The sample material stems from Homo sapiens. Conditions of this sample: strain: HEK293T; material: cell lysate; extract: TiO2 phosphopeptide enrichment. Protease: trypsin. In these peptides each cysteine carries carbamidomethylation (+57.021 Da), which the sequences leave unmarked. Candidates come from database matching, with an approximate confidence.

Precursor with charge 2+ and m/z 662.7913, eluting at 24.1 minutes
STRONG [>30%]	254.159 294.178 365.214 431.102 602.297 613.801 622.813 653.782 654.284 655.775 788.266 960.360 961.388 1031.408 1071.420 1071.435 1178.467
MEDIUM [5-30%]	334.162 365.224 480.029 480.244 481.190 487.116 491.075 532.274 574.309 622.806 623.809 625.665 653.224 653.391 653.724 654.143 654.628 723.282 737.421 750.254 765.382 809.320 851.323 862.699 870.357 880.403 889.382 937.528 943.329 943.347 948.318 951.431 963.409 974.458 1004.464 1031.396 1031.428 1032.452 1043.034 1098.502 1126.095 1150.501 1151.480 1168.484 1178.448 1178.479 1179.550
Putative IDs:
  RPGYGAY(ph)DAFK - high, 98%
PTMs: phosphorylation on Y7; Molecular formula: C58H82N15O19P; Calculated monoisotopic mass: 1323.5649 Da; Precursor error: +2.4 ppm; Matched intensity: 42%; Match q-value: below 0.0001; Protein's organism: Homo sapiens
Labelled peaks: 254.159 = b2; 294.178 = y2; 365.214 = y3; 480.244 = y4; 574.309 = a6; 602.297 = b6; 613.801 = prec-H3PO4^2; 653.782 = prec-H2O^2; 654.284 = prec-NH3^2; 723.282 = y5; 851.323 = y7; 943.329 = b8-NH3; 960.360 = b8; 1031.396 = b9; 1071.420 = y9; 1168.484 = y10; 1178.467 = b10